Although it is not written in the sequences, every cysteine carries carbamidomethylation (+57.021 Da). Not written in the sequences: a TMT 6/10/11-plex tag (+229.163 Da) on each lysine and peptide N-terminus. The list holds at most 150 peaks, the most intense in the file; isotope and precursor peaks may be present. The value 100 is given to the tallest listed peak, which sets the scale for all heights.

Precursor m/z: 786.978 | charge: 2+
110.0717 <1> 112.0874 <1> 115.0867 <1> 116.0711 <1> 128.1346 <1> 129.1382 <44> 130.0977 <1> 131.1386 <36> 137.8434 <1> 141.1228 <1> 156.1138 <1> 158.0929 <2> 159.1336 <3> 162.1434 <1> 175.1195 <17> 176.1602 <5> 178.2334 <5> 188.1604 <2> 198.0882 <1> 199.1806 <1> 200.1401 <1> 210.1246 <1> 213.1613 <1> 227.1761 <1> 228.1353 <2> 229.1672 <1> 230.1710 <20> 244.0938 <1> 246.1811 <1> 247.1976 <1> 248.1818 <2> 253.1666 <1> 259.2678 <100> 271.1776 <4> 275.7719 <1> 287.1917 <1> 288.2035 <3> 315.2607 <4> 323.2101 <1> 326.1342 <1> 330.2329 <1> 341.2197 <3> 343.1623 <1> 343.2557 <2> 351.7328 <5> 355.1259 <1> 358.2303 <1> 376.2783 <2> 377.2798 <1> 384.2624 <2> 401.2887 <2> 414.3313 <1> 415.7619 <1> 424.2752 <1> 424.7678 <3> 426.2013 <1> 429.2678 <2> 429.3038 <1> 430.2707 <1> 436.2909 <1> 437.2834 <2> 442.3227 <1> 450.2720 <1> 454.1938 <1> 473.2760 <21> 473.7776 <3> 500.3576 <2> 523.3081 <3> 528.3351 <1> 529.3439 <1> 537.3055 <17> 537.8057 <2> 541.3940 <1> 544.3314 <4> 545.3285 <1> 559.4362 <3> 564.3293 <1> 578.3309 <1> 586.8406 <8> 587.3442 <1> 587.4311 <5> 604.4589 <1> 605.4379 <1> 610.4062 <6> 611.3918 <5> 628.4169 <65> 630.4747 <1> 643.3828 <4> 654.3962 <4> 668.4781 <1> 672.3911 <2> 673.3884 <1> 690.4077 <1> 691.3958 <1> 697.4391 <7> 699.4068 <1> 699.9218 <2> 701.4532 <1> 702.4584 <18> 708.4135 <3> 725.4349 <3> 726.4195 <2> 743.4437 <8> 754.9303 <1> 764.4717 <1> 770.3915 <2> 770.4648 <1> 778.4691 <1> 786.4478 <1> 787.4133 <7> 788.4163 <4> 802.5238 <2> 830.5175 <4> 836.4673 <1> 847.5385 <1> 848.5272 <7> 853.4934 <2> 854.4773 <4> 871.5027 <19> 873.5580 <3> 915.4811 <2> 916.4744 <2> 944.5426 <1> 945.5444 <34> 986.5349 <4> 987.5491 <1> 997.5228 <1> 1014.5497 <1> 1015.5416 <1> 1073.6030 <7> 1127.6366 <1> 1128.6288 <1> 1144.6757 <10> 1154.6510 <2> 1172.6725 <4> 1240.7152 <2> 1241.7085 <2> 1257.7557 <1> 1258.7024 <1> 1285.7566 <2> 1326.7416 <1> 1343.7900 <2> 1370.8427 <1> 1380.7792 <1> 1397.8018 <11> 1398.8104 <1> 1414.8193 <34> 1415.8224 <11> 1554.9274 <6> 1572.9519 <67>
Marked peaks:
p	1572.9519
y5	628.4169
reporter	129.1382
reporter	131.1386
b4	945.5444
b4++	473.2760
cleaved tag	230.1710
y7	871.5027
b2	702.4584
y1	175.1195
b5++	537.3055
a6	1144.6757
y6	743.4437
b6++	586.8406
b5	1073.6030
y5-NH3	611.3918
b1	587.4311
y7-NH3	854.4773
y2-NH3	271.1776
y8	986.5349
b7++	643.3828
b6	1172.6725
b3	830.5175
int(QVI)	341.2197
y2	288.2035
a1	559.4362
b4++ 13C	473.7776
y6-NH3	726.4195
y1-NH3	158.0929
b7	1285.7566
y3-NH3	384.2624
y3	401.2887
y4	500.3576
a3	802.5238
int(QV)	228.1353
b5++ 13C	537.8057
b8++	699.9218
int(DQ)	244.0938
int(N[Deamidated]QV)	343.1623
p-NH3++	778.4691
a7	1257.7557
b6++ 13C	587.3442
int(QV-CO)	200.1401
int(IL-CO)	199.1806
int(IL)	227.1761
R-NH3 immonium	112.0874
reporter	128.1346
int(VI)	213.1613
b6-NH3++	578.3309
ID: KDQN[Deamidated]QVILR [0.99]
PTMs: deamidation on N4
Elemental formula: C63[13C]8H123N17[15N]2O20
Calculated mass: 1571.9401 Da
Cleavages seen: 8 of 8
Species: Bacillus subtilis
Neutral mass: 1571.941 Da

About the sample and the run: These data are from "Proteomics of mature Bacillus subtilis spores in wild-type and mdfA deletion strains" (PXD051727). The sample was taken from Bacillus subtilis PY79. The sample: strain: PY79; material: mature spores; extract: high pH reversed-phase peptide fraction; fraction: 4. Proteolytic enzyme: trypsin. Data were collected on Orbitrap Fusion.